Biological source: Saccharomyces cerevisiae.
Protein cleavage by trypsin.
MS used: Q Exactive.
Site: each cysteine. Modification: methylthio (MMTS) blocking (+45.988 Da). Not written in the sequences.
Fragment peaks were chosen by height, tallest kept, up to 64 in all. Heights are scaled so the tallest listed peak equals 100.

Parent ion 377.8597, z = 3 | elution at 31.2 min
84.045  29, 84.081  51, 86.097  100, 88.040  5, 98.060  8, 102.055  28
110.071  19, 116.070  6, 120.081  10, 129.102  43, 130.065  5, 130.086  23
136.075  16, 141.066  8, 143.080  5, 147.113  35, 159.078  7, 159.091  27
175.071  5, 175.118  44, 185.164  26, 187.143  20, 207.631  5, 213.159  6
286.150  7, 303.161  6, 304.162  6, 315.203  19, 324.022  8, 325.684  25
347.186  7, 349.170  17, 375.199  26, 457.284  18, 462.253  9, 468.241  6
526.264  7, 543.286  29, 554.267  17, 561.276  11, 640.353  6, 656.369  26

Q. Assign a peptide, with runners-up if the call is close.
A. RREEWAER
Confidence in the match: 0.98

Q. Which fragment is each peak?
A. 175.12 (y1), 304.16 (y2), 375.20 (y3), 561.28 (y4), 286.15 (b4^2), 554.27 (b4-17), 84.05 (imm(E-18)), 102.06 (imm(E)), 159.09 (imm(W))

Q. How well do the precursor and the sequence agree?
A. theoretical_mz=377.8600; error=-0.7 ppm.

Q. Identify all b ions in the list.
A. b4.

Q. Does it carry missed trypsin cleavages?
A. 2 altogether: after R1 and R2.

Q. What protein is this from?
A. Serine/threonine-protein kinase PKH1 (PKH1, Q03407), residues 89 to 96.